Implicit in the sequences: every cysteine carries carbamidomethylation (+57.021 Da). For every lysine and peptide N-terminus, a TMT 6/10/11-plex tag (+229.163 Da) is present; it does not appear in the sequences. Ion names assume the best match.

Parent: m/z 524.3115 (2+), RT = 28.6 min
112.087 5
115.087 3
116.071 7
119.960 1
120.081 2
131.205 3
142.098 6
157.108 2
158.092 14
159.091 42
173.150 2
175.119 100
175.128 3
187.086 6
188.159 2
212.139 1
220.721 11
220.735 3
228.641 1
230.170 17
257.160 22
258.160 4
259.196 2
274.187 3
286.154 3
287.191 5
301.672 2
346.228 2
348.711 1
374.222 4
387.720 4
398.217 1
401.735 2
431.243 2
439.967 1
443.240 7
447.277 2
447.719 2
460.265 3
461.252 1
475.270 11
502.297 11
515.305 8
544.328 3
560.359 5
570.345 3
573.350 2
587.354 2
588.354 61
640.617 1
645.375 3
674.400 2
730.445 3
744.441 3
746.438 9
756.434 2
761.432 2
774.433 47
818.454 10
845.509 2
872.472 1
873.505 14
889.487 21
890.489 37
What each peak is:
ion	m/z
R-NH3 immonium	112.087
y1-H2O	157.108
y1-NH3	158.092
W immonium	159.091
y1	175.119
intact tag	230.170
y2-NH3	257.160
int WV-CO	258.160
a1	259.196
y2	274.187
int WV	286.154
b1	287.191
a2	346.228
b2	374.222
y3-NH3	443.240
a3	447.277
y3	460.265
b3	475.270
precursor-H2O++	515.305
a4	560.359
b4-H2O	570.345
y4	573.350
b4	588.354
y5	674.400
a5	746.438
b5-H2O	756.434
y6	761.432
b5	774.433
a6	845.509
b6	873.505
Suggested sequence: GSTLWVR (prob. 0.80) or GSTIWVR (prob. 0.20)

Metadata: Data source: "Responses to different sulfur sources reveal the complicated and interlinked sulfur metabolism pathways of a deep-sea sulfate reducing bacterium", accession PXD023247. This sample is of Oceanidesulfovibrio marinus origin. Experimental condition: run type: fraction series; strain: CS1; material: cells. Proteins were subjected to digestion with trypsin. Instrument: Q Exactive Plus; fragmentation: HCD.